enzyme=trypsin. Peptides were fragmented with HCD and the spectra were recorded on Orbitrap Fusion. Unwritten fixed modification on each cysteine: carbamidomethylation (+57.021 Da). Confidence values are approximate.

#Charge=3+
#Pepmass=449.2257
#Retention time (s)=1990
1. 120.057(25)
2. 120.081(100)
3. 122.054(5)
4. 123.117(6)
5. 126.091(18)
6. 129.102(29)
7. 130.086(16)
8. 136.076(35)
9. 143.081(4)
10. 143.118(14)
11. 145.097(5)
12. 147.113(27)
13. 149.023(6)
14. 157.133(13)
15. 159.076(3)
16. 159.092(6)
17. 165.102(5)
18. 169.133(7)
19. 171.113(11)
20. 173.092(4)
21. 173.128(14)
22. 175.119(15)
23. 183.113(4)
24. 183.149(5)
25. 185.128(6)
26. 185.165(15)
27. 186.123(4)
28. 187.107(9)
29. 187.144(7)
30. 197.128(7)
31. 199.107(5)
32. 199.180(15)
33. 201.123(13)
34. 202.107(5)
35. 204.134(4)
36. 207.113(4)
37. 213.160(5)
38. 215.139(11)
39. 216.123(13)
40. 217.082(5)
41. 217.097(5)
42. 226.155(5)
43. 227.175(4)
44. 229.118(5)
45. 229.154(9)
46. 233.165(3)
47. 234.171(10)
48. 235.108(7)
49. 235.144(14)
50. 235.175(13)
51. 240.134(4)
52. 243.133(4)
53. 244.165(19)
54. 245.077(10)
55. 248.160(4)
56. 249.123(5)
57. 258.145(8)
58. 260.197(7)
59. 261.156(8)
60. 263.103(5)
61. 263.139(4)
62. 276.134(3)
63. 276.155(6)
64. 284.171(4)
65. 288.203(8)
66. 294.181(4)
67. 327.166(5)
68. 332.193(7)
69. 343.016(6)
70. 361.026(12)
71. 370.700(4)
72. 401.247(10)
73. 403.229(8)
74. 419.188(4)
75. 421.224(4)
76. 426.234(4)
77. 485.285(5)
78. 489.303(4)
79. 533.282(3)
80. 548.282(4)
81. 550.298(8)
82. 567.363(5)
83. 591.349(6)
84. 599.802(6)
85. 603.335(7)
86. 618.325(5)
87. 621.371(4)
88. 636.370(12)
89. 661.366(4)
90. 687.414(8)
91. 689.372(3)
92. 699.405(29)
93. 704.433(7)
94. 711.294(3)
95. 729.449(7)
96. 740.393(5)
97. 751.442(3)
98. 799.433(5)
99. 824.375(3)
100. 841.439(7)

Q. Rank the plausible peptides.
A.
- FDELTHDLVEK (near certain)

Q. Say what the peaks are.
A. 120.081 is F immonium, 129.102 is y1-H2O, 130.086 is y1-NH3, 147.113 is y1, 235.108 is a2, 258.145 is y2-H2O, 263.103 is b2, 276.155 is y2, 370.700 is y6²⁺, 421.224 is y7²⁺, 533.282 is y9-H2O²⁺, 599.802 is y10²⁺, 603.335 is y5, 740.393 is y6, 841.439 is y7

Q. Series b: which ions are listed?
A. b2.

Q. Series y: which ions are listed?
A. y1, y2, y5, y6, y7 and y10.

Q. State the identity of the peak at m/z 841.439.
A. The annotation at m/z 841.439 is y7, which stands for the last 7 residues (THDLVEK), charge 1+.

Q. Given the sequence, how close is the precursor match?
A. The calculated m/z equals 449.2260; accordingly, the error equals -0.6 ppm.